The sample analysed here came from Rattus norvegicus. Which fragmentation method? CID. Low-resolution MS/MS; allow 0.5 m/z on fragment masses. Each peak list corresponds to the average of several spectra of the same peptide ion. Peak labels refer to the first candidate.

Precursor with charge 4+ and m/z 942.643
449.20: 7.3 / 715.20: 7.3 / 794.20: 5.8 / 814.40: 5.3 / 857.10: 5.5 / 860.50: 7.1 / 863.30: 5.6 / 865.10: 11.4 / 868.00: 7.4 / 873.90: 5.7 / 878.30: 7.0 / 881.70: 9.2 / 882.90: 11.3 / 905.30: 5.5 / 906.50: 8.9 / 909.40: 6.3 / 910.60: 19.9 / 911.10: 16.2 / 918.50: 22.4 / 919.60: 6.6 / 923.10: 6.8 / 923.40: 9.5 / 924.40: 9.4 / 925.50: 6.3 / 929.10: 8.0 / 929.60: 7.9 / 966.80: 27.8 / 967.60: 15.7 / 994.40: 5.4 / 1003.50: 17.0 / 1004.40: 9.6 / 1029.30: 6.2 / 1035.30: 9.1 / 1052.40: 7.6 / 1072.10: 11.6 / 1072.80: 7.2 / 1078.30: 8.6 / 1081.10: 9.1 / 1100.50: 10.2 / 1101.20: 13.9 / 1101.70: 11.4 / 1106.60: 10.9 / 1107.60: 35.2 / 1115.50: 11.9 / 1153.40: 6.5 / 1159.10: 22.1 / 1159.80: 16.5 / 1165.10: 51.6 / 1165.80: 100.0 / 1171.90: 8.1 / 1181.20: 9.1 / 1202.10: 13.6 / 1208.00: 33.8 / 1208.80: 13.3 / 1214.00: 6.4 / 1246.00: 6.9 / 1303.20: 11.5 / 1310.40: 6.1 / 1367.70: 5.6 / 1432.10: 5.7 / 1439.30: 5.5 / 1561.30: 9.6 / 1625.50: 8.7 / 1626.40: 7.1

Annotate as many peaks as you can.
918.50  y(15)^2+
1003.50  y(17)^2+ +GL
1100.50  y(19)^2+ +GH
1165.10  y(20)^2+ +E
1107.60  y(28)^3+
449.20  b(4)
794.20  b(7) +SEE
923.40  b(8) +E
1052.40  b(9) +E
1310.40  b(11) +EE
1625.50  b(14) +EEG
881.70  b(15)^2+ +H
910.60  b(16)^2+ +G
966.80  b(17)^2+ +L
1081.10  b(19)^2+ +PM
1181.20  b(21)^2+ +SL
1303.20  b(23)^2+ +ED
1367.70  b(24)^2+ +E
1432.10  b(25)^2+ +E
1561.30  b(27)^2+ +EE
1208.00  b(31)^3+
1115.50  b(20)-H2O^2+
1171.90  b(21)-H2O^2+
1153.40  a(10)
1072.10  y(18)^2+ or b(19)-H2O^2+
1078.30  y(27)^3+ or b(28)-H2O^3+
1626.40  b(14) M+1

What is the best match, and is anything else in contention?
1. Q[Gln->pyro-Glu]EAHSEEEEEEEEGHGLPMSLEDEEEEEKDKK 99%

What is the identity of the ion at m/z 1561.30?
m/z 1561.30 is assigned as b(27)^2+, that is, the first 27 residues (QEAHSEEEEEEEEGHGLPMSLEDEEEE), charge 2+.

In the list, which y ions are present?
y15, y17, y19, y20 and y28.

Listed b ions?
b4, b7, b8, b9, b11, b14, b15, b16, b17, b19, b21, b23, b24, b25, b27 and b31.